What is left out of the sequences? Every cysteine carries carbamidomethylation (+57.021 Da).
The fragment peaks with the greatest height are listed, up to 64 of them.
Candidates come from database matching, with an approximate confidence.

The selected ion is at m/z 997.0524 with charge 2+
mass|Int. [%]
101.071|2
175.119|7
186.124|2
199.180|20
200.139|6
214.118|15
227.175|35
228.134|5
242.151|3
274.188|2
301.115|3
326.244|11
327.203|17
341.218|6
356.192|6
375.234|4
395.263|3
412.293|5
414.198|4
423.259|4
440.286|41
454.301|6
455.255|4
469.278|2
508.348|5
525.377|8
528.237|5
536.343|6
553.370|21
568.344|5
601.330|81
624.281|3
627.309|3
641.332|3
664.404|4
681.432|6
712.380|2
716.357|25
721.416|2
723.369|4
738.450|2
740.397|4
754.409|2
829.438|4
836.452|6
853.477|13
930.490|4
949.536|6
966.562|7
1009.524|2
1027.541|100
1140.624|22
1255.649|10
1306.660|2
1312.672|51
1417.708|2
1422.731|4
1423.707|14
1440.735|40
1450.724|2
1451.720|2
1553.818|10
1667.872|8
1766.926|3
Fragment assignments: 101.07 (imm. Q), 175.12 (y1), 186.12 (int(VN-CO)), 199.18 (a2), 200.14 (int(NI-CO)), 214.12 (int(VN)), 227.18 (b2), 228.13 (int(NI)), 242.15 (int(IQ)), 274.19 (y2), 301.12 (int(QGD)), 326.24 (b3), 327.20 (int(IVN)), 356.19 (int(NIQ)), 375.23 (y3), 412.29 (a4), 414.20 (int(IQGD)), 423.26 (b4-NH3), 440.29 (b4), 525.38 (a5), 536.34 (b5-NH3), 553.37 (b5), 601.33 (y5), 664.40 (b6-NH3), 681.43 (b6), 716.36 (y6), 738.45 (b7), 829.44 (y7), 836.45 (b8-NH3), 853.48 (b8), 930.49 (y8), 949.54 (b9-NH3), 966.56 (b9), 1009.52 (y9-H2O), 1027.54 (y9), 1140.62 (y10), 1255.65 (y11), 1312.67 (y12), 1422.73 (y13-H2O), 1423.71 (y13-NH3), 1440.74 (y13), 1553.82 (y14), 1667.87 (y15), 1766.93 (y16)
Peptide matches:
1. IIVNIQGDLPTIDPETVR - secure
Modifications: none | Formula: C88H149N23O29 | Mass error: +0.5 ppm | Cleavages seen: 15 of 17 | Residues whose order the peaks leave open: P14-E15

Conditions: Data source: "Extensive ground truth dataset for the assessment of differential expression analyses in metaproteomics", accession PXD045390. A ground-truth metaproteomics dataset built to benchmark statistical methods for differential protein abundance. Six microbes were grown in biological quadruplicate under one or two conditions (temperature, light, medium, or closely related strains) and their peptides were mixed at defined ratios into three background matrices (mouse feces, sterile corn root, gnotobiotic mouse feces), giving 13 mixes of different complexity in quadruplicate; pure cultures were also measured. The digestion used trypsin. Instrument: Orbitrap Exploris 480, HCD.